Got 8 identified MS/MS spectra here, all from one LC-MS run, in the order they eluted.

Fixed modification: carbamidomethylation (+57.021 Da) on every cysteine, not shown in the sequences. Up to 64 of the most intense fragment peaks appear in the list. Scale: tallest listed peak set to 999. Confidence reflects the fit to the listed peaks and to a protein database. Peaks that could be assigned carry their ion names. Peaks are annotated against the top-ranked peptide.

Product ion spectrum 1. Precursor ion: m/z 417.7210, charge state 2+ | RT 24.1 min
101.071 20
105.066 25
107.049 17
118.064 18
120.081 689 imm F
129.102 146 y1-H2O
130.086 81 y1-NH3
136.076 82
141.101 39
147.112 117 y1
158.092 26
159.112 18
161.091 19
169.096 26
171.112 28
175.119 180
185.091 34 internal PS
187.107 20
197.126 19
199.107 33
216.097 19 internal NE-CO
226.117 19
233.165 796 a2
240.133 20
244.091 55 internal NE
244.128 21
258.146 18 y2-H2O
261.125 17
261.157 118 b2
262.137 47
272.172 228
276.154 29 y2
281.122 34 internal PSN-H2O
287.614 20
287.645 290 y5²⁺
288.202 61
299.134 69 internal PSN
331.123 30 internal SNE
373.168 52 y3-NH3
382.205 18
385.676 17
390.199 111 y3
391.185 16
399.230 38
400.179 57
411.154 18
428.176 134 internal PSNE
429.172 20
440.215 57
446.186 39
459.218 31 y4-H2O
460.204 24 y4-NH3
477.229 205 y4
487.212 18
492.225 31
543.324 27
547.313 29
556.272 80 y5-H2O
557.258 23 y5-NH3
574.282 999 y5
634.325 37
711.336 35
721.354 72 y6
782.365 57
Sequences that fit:
- IFPSNEK (0.99)
Mass error: -1.0 ppm

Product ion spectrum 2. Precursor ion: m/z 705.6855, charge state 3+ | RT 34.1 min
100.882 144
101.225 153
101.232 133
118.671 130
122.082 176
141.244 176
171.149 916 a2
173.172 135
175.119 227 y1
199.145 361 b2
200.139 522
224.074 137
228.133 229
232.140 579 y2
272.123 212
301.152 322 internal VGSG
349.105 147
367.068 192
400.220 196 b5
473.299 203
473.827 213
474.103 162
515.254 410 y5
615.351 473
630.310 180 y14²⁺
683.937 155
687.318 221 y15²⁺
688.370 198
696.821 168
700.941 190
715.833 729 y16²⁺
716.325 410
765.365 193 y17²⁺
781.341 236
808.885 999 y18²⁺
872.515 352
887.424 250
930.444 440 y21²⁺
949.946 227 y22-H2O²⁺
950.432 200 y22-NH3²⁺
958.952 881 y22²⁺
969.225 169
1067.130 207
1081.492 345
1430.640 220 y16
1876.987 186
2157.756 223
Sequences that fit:
- VVGSGVSVGNGGGSAGTKEPADGR (0.90)
Mass error: -0.3 ppm

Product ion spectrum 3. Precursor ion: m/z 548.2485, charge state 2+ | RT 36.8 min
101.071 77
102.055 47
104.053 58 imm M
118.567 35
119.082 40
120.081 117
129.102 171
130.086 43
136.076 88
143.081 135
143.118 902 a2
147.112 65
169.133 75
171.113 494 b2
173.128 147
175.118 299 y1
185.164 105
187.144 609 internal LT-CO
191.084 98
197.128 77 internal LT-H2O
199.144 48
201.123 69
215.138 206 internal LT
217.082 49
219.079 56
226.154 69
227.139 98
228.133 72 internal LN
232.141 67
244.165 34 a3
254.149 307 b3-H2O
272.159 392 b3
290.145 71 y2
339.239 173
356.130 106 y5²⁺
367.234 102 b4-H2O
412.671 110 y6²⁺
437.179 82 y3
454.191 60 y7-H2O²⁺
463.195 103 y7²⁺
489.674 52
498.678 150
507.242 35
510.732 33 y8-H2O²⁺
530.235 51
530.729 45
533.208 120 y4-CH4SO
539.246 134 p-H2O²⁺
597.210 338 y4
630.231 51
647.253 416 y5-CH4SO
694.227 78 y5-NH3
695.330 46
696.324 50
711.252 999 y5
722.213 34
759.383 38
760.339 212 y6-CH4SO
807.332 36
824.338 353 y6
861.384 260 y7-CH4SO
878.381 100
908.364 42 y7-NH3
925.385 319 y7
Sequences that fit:
- GLTLNCM[Oxidation]DR (0.99)
Mass error: -2.2 ppm

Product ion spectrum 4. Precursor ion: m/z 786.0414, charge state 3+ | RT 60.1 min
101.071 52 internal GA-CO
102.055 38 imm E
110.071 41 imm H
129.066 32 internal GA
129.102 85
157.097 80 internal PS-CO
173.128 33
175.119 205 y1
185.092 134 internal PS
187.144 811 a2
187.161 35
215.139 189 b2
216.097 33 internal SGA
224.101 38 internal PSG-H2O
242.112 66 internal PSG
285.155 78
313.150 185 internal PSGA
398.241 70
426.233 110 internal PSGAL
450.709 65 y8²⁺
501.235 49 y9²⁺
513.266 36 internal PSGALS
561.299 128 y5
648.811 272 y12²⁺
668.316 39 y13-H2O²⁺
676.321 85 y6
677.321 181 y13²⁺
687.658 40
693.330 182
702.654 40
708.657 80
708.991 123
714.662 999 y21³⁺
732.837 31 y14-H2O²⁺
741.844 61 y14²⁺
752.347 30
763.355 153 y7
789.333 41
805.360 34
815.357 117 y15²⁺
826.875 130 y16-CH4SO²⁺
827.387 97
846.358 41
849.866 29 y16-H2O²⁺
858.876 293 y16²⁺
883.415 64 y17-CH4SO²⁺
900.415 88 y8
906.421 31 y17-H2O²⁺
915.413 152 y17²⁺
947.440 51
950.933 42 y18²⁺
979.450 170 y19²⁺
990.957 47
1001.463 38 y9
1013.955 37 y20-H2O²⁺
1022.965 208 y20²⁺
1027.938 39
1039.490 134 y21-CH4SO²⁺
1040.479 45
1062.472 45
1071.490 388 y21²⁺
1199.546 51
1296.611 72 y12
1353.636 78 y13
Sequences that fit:
- TLPSGALSM[Oxidation]EGPPTTHSDTGIDR (0.99)
Mass error: +0.5 ppm

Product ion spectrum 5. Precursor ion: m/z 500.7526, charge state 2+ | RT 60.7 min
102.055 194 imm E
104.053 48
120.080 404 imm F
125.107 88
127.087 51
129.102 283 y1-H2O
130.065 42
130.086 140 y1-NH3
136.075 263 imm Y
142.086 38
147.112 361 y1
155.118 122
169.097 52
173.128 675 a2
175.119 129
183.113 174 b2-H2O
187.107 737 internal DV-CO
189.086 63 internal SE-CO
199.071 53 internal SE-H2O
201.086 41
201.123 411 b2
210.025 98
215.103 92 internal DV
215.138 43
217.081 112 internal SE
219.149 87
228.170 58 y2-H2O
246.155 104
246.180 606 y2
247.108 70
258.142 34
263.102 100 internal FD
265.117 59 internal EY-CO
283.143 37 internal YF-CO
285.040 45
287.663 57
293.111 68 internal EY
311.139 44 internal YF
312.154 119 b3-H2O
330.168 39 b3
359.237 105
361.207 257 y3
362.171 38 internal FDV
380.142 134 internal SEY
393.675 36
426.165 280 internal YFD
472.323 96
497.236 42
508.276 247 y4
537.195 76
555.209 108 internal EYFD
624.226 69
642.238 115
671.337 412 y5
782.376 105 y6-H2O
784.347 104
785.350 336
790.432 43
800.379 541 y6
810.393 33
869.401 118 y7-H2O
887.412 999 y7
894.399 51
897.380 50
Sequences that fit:
- LSEYFDVK (0.99)
Mass error: -0.7 ppm

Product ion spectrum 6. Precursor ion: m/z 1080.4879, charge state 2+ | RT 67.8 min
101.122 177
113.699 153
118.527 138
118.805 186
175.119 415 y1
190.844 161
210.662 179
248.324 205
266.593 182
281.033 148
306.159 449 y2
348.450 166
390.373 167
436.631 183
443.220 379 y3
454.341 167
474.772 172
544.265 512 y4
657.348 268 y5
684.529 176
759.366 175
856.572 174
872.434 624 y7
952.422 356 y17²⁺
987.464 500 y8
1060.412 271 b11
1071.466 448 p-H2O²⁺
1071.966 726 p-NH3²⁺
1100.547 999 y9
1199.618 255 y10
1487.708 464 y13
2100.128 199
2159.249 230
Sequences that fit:
- AANDEGDSSNVLDSQLTHMR (0.99)
Mass error: +2.9 ppm

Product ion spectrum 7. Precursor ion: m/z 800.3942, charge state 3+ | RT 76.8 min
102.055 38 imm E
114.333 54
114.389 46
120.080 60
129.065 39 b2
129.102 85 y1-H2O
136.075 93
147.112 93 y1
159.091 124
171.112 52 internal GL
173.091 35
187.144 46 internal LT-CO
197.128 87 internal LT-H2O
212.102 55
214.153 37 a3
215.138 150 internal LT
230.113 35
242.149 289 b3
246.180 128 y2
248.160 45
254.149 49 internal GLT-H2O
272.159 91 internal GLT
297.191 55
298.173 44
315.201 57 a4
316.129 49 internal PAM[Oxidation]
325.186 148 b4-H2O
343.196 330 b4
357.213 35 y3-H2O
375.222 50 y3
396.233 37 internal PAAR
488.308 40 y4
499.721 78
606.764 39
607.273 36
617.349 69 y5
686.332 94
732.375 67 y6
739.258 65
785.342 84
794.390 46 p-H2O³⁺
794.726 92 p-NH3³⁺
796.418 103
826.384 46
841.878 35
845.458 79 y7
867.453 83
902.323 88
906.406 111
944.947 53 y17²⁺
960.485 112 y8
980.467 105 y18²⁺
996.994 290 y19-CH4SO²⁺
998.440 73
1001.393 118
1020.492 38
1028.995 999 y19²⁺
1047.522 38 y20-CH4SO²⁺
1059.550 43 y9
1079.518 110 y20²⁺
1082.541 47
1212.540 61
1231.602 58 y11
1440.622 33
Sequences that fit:
- AGLTPAARPAM[Oxidation]DGDVDLDELEVK (0.99)
Mass error: -3.3 ppm

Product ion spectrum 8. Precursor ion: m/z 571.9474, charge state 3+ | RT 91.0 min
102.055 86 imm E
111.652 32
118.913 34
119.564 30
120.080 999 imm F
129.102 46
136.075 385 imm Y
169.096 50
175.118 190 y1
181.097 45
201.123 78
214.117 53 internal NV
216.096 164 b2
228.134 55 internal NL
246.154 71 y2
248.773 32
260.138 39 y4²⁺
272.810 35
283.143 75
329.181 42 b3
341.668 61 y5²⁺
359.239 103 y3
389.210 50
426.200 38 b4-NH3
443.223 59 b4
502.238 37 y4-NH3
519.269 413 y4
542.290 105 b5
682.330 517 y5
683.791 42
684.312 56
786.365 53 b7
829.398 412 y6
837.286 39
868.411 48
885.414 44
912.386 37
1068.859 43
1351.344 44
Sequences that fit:
- TNLNVEDVFYCIAR (0.99)
Mass error: +0.7 ppm

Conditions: Sample: Marchantia polymorpha. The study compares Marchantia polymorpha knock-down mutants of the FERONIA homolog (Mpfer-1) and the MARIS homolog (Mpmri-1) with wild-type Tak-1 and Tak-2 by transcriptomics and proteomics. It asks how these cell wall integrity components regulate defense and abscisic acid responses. The sample: run type: fraction series; material: thallus with rhizoids; pooled conditions: Tak-1, Tak-2, Mpfer-1, Mpmri-1; extract: strong cation exchange fractionation; fraction: SCX fraction 6. The peptides come from proteins digested with trypsin. MS instrument: Q Exactive Plus | fragmentation: HCD.